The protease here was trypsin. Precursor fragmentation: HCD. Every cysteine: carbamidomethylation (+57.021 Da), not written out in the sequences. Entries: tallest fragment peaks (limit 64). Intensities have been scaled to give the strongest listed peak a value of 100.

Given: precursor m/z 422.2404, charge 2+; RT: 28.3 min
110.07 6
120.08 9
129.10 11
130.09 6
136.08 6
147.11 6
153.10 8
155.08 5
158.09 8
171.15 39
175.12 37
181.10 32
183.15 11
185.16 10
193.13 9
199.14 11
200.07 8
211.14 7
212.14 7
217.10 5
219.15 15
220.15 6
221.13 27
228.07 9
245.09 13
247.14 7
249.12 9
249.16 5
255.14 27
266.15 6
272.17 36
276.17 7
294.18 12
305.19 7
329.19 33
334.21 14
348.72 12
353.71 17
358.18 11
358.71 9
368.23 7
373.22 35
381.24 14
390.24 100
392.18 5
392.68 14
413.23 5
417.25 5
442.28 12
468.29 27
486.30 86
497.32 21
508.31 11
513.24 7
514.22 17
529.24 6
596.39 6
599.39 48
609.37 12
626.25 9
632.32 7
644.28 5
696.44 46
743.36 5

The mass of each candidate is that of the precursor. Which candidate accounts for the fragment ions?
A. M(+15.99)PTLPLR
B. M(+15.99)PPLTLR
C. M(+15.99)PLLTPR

(C)
In terms of matched b and y ions, the counts are 5 for A, 5 for B and 9 for C.

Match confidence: 99%
Ions assigned: 158.09 y1-17; 175.12 y1; 181.10 b2-64; 217.10 a2; 245.09 b2; 255.14 y2-17; 272.17 y2; 294.18 b3-64; 348.72 y6^2; 358.18 b3; 373.22 y3; 390.24 precursor-64^2; 413.23 precursor-18^2; 468.29 y4-18; 486.30 y4; 508.31 b5-64; 599.39 y5; 696.44 y6